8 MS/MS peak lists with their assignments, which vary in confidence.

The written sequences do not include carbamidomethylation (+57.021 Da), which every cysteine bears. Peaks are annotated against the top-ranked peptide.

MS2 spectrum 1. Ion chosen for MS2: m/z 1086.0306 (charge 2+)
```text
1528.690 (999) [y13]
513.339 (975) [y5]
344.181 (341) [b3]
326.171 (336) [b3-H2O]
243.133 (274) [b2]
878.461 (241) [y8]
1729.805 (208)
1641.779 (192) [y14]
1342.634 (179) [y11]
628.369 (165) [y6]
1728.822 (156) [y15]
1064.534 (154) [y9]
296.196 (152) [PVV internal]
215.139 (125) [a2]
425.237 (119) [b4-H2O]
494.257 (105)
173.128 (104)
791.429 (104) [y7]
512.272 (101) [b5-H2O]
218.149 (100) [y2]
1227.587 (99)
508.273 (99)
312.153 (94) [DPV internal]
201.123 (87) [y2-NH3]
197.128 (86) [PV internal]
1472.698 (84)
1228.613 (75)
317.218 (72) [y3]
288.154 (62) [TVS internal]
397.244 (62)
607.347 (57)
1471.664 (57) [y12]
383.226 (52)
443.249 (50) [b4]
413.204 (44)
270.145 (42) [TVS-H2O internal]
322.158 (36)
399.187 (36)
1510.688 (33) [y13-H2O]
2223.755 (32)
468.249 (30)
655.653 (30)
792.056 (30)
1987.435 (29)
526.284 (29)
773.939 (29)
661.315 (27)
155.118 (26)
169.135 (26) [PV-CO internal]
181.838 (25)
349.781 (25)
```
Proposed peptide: IETVSIGEDYWSYDPVVAK
Conf.: 99%
Theoretical neutral mass: 2170.0470 Da
Mass error: -0.2 ppm
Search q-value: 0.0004

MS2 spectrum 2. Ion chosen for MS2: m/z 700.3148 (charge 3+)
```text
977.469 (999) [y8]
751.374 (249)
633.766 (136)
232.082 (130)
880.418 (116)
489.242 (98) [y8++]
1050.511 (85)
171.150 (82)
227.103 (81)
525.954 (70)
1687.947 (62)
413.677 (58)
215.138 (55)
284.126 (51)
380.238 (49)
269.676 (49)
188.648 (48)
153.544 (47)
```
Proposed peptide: WYDQREM(+15.99)PDVPQESFR
Conf.: 60%

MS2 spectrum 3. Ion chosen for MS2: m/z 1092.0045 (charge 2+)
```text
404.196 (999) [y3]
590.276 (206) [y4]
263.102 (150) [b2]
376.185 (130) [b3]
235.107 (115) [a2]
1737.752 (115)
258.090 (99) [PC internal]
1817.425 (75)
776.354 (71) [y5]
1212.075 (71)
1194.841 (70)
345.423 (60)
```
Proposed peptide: DFIATSCQGLGASVWWPCK
Conf.: 90%
Theoretical neutral mass: 2181.9976 Da
Mass error: -1.4 ppm
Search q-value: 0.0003

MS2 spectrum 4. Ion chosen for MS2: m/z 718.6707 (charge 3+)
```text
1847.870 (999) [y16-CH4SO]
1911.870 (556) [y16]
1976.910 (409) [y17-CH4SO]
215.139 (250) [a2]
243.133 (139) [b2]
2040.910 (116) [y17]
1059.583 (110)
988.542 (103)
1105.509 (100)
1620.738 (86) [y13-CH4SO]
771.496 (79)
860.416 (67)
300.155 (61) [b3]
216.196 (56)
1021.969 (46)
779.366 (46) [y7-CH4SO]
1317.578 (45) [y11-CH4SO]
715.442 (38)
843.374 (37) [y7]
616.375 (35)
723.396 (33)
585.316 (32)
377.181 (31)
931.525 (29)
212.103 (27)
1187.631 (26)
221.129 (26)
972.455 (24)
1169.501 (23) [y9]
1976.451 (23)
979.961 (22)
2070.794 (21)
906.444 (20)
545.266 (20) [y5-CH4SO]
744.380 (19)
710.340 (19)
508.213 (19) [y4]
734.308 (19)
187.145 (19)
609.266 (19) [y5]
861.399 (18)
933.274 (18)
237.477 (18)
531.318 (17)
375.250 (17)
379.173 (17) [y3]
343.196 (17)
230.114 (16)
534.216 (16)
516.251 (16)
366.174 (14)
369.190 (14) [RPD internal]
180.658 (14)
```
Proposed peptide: IEGAVFRPDYYSFTEGM(+15.99)R
Conf.: 90%
Theoretical neutral mass: 2152.9888 Da
Mass error: +0.7 ppm
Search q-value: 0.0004

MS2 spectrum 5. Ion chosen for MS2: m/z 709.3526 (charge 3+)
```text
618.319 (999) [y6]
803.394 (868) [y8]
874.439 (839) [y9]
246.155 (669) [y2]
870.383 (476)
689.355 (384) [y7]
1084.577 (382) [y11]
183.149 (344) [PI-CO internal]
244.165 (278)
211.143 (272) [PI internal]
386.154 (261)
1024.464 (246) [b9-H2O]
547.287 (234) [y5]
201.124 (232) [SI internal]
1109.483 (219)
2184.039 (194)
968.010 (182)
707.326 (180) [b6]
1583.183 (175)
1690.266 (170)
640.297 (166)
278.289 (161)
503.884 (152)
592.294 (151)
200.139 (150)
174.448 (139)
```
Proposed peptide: YSIEDVTSFPIANAAVSDAR
Conf.: 90%
Theoretical neutral mass: 2125.0328 Da
Mass error: +1.5 ppm
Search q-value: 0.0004

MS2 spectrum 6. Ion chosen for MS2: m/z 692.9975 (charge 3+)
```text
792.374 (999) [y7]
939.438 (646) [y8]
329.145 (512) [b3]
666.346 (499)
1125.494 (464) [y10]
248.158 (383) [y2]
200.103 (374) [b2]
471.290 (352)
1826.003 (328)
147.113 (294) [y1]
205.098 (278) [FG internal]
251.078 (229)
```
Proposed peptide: AQEISIYFGEFSDNDITK
Conf.: 90%
Theoretical neutral mass: 2075.9688 Da
Mass error: +0.9 ppm
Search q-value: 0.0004

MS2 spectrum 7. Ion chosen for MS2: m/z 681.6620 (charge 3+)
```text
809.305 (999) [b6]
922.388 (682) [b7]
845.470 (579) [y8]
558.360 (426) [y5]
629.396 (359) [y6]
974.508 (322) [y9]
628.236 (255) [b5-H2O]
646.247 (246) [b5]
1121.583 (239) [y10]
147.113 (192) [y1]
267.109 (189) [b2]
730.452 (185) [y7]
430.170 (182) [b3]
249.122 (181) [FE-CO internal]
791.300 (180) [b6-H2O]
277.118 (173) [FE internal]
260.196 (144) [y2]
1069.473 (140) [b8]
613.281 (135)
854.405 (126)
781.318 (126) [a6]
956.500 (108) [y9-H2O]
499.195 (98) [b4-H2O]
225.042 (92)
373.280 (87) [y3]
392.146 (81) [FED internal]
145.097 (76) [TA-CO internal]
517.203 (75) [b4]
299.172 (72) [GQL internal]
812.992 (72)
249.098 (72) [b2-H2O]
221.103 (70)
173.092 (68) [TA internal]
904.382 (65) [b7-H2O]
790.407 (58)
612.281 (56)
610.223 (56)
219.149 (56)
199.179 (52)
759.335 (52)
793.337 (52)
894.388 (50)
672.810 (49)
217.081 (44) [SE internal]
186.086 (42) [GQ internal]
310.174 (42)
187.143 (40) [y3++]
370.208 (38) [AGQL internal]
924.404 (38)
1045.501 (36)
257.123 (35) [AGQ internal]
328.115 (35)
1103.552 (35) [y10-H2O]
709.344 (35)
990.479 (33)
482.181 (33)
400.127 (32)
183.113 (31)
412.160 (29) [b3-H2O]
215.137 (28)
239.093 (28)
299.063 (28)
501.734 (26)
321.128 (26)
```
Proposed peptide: EHYSEYIFEDTAGQLLK
Conf.: 85%
Could also be: EHYSEYIFEDTAANLLK (prob. 15%)
More than one sequence is compatible with the scan.
Theoretical neutral mass: 2041.9633 Da
Mass error: +0.4 ppm
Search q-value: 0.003

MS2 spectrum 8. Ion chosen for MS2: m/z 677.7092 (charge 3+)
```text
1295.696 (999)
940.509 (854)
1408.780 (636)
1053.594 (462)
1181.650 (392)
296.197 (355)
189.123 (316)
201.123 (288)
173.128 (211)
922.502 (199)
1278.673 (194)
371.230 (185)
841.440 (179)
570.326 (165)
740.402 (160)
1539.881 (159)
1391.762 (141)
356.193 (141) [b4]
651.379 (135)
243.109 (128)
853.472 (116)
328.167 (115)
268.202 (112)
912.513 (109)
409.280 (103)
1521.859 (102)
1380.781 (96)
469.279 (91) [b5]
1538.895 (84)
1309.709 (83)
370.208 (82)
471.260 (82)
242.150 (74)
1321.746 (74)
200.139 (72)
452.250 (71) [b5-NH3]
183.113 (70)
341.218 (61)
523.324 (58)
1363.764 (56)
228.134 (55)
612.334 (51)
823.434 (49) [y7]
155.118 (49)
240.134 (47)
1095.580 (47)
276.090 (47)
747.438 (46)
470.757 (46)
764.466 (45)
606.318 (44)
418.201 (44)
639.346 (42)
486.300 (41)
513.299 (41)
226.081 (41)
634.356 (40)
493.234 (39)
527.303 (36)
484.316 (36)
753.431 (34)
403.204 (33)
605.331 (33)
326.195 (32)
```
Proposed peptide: IANGLLVDLLDATEKGNFK
Conf.: 60%

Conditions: Species sampled: Flavobacterium johnsoniae. Proteins were digested with trypsin. MS instrument: Q Exactive Plus. Fragments with a clear isotope pattern were recalculated as singly charged ions.